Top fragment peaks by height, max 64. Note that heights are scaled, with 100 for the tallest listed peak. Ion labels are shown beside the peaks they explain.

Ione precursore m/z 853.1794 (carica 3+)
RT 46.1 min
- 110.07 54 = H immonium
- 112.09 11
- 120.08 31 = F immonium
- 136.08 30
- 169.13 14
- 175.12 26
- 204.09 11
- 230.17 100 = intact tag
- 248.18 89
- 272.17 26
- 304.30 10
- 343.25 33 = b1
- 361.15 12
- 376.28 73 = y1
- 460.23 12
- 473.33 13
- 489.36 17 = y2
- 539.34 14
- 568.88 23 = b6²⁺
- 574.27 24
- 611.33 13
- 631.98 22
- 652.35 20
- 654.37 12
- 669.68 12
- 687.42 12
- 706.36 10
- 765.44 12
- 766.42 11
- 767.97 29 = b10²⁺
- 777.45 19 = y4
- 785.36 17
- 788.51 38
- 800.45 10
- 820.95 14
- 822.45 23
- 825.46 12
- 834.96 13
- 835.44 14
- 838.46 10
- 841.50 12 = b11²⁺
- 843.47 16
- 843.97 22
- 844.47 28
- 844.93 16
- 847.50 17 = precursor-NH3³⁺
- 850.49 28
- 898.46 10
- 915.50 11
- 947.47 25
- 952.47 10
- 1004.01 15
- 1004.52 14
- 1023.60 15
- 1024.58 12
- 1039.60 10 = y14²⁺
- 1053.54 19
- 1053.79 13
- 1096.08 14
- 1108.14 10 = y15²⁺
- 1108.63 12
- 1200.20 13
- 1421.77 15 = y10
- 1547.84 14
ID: (+229.16)-LHSLVK(+229.16)PSVDFVC(+57.02)QLK(+229.16) [high, 99%]
Elemental formula: C109[13C]12H200N25[15N]3O29S
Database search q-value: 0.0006
From protein: Glutathione S-transferase LANCL1 (Lancl1, Q9QX69)
Residues: 240-255
Precursor neutral mass: 2556.516 Da
Order taken from the database: S3-K6, P7-D10, C13-Q14

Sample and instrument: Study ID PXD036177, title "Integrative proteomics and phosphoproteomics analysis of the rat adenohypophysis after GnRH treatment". Sample organism: Rattus norvegicus. The digesting enzyme was trypsin. Spectra were recorded on Q Exactive HF using HCD fragmentation.